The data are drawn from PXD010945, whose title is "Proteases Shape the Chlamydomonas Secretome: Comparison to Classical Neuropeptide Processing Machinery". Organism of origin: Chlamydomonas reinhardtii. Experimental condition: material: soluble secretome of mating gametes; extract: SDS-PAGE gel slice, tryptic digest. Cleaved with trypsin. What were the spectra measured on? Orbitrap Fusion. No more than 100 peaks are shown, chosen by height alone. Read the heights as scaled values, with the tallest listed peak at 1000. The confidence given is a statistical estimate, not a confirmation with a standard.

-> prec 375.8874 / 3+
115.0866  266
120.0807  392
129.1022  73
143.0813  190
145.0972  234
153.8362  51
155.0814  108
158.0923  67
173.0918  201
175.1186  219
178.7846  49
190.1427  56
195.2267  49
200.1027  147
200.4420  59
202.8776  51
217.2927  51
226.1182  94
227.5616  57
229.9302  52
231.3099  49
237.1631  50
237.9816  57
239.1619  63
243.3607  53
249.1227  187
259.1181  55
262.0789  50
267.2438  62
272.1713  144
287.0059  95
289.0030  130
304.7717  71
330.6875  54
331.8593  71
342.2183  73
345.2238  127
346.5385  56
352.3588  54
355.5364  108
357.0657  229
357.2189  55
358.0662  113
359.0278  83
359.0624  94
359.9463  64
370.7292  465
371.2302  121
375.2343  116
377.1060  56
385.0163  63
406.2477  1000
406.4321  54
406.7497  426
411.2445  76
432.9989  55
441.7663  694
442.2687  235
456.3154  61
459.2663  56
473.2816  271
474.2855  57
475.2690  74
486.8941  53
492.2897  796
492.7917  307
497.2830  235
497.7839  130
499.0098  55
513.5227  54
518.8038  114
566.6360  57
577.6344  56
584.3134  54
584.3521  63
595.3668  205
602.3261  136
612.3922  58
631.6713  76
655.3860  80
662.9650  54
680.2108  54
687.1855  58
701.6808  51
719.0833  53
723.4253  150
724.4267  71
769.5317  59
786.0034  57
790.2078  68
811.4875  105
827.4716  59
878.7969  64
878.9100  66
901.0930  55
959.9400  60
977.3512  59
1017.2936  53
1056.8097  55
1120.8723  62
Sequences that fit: {"AATAAGAALRPR": "99%"}
Modified residues: none; Formula: C47H84N18O14; Precursor mass error: -0.9 ppm; Matched intensity: 53%; Bond coverage: 8 of 11; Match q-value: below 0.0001; Species: Chlamydomonas reinhardtii; Neutral mass: 1124.640 Da
Assignments: a2 = 115.09, b2 = 143.08, internal-AT-CO = 145.10, internal-AT-H2O = 155.08, y1-NH3 = 158.09, internal-AT = 173.09, y1 = 175.12, internal-AAG = 200.10, b3-H2O = 226.12, y2 = 272.17, y6^2 = 342.22, y7^2 = 370.73, y7^2 M+1 = 371.23, y8^2 = 406.25, y8^2 M+1 = 406.75, y3-NH3 = 411.24, y9^2 = 441.77, y9^2 M+1 = 442.27, y10^2 = 492.29, y10^2 M+1 = 492.79, y11-H2O^2 = 518.80, y5-NH3 = 595.37, y5 = 612.39, y7-NH3 = 723.43, y7-NH3 M+1 = 724.43, y8 = 811.49